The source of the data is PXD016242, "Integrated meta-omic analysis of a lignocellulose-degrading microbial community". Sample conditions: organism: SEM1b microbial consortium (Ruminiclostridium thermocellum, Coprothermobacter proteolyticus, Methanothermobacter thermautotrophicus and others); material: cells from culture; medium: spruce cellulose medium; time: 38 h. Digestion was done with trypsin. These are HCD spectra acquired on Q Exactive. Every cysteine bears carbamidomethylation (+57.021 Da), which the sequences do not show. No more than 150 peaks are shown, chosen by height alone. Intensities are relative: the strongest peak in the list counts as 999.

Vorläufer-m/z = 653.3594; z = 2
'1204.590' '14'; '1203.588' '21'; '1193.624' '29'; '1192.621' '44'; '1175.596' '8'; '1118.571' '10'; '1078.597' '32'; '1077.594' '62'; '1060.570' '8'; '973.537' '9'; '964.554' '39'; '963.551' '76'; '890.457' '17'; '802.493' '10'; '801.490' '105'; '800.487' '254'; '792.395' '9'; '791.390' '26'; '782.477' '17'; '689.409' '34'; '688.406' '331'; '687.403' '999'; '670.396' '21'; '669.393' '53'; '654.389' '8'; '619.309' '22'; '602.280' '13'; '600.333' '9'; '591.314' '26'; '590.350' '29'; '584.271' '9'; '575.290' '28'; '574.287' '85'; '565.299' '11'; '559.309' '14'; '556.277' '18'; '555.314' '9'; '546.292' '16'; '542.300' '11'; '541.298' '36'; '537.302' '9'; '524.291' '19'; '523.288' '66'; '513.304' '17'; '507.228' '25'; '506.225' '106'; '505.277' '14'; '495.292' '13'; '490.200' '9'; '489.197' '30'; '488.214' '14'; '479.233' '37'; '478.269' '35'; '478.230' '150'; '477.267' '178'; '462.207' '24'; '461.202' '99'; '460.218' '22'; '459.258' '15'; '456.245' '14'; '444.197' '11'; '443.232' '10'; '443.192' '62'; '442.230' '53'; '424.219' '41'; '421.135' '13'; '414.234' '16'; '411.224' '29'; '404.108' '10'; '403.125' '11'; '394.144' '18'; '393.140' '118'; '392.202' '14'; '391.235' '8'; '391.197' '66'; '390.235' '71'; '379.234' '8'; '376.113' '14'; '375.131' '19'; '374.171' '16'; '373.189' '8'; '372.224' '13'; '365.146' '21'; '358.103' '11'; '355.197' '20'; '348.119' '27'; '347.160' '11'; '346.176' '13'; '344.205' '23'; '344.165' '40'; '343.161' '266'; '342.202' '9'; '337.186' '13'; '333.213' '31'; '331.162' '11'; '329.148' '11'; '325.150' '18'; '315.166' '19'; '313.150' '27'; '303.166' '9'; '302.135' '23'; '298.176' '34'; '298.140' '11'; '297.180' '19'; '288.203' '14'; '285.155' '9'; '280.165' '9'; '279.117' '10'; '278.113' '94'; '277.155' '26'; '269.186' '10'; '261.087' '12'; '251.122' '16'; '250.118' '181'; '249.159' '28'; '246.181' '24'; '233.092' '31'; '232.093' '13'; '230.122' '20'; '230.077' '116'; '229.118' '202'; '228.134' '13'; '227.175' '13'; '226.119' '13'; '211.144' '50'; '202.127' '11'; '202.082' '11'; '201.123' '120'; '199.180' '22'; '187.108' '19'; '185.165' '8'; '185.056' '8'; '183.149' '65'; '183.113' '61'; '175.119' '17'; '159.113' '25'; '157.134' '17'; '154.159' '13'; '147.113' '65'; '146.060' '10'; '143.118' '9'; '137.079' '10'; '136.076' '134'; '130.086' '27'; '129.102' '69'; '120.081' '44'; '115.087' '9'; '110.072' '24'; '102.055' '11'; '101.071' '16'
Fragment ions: 147.113 y1 +K, 246.181 y2 +V, 333.213 y3 +S, 390.235 y4 +G, 477.267 y5 +S, 590.350 y6 +I, 687.403 y7 +P, 344.205 y7^2, 800.487 y8 +L, 963.551 y9 +Y, 1077.594 y10 +N, 1192.621 y11 +D, 229.118 b2 +LD, 343.161 b3 +N, 506.225 b4 +Y, 619.309 b5 +L, 129.102 y1-18, 130.086 y1-17, 372.224 y4-18, 459.258 y5-18, 669.393 y7-18, 782.477 y8-18, 1060.570 y10-17, 1175.596 y11-17, 325.150 b3-18, 488.214 b4-18, 489.197 b4-17, 602.280 b5-17, 201.123 a2, 315.166 a3, 478.230 a4, 591.314 a5, 159.113 internal SV-28, 183.149 internal LP-28, 187.108 internal SV, 202.082 internal DN-28, 211.144 internal LP, 230.077 internal DN, 232.093 internal SGS, 249.159 internal YL-28, 250.118 internal NY-28, 277.155 internal YL, 278.113 internal NY, 280.165 internal PIS-18, 298.176 internal PIS, 331.162 internal SGSV, 355.197 internal PISG, 391.197 internal NYL, 393.140 internal DNY, 442.230 internal PISGS, 541.298 internal PISGSV, 136.076 imm. Y, 137.079 imm. Y iso1, 202.127 a2 iso1, 230.122 b2 iso1, 251.122 internal NY-28 iso1, 279.117 internal NY iso1, 344.165 b3 iso1, 391.235 y4 iso1, 392.202 internal NYL iso1, 394.144 internal DNY iso1, 443.232 internal PISGS iso1, 478.269 y5 iso1, 479.233 a4 iso1, 490.200 b4-17 iso1, 507.228 b4 iso1, 542.300 internal PISGSV iso1, 670.396 y7-18 iso1, 688.406 y7 iso1, 689.409 y7 iso2, 801.490 y8 iso1, 802.493 y8 iso2, 964.554 y9 iso1, 1078.597 y10 iso1, 1193.624 y11 iso1
Proposed sequence: LDNYLPISGSVK (firm, 99%)
Modifications: none | Protein: Probable D-serine dehydratase (dsdA, B5Y6G7) | Protein positions: 96-107 | Order not fixed by the main ion series: none